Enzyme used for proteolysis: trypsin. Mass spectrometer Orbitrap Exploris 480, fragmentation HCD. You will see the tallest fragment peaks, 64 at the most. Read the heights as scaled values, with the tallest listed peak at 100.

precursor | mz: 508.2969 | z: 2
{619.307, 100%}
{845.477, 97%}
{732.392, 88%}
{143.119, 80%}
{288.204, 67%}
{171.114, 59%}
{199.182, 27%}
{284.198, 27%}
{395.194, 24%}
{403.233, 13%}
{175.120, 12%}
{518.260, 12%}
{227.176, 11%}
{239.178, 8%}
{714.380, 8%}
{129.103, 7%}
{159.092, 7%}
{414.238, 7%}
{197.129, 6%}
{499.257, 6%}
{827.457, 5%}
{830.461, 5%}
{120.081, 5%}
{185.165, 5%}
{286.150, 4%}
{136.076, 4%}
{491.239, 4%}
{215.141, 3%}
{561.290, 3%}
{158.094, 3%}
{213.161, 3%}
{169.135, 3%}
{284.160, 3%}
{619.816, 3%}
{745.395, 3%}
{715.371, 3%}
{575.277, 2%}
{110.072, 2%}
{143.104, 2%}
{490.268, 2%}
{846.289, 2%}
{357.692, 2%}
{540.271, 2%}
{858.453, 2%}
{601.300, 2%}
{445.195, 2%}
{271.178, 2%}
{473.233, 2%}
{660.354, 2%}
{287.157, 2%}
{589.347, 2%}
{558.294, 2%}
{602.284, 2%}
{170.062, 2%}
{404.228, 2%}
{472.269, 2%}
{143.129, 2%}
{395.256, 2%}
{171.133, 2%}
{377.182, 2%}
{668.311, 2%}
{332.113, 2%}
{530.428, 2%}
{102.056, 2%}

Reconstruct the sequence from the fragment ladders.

The precursor has m/z 508.2969 and charge 2+, which gives a neutral mass of 1014.579 Da.

y ladder, starting at 19.018 for water plus a proton, read from the C-terminus:
y1 175.120: +156.102 = R
y2 288.204: +113.084 = L/I
y3 403.233: +115.029 = D
y4 518.260: +115.027 = D
y5 619.307: +101.047 = T
y6 732.392: +113.085 = L/I
y7 845.477: +113.085 = L/I
What is left from the last y ion to MH+: 170.11 = possibly A + V, or G + L/I (order not shown)

Beginning at a proton (1.007), read the b ions from the N-terminus:
b2 171.114: +170.107 = possibly A + V, or G + L/I (order not shown)
b3 284.198: +113.084 = L/I

That gives [gap 170.107]LLTDDLR; these steps do not settle the rest. Any L could be I.

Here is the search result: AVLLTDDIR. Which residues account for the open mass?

170.107: AV, 170.106 by calculation
The peptide's calculated mass is 1014.571 Da.

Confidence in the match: high, 99%
Fragment matches:
* 143.119 = a2+
* 158.094 = y1-NH3+
* 171.114 = b2+
* 175.120 = y1+
* 185.165 = internal VL-CO
* 197.129 = internal LT-H2O
* 199.182 = internal LL-CO
* 213.161 = internal VL
* 215.141 = internal LT
* 227.176 = internal LL
* 271.178 = y2-NH3+
* 284.198 = b3+
* 288.204 = y2+
* 332.113 = internal TDD
* 357.692 = y6-H2O++
* 403.233 = y3+
* 414.238 = y7-H2O++
* 445.195 = internal LTDD
* 518.260 = y4+
* 601.300 = y5-H2O+
* 602.284 = y5-NH3+
* 619.307 = y5+
* 714.380 = y6-H2O+
* 715.371 = y6-NH3+
* 732.392 = y6+
* 845.477 = y7+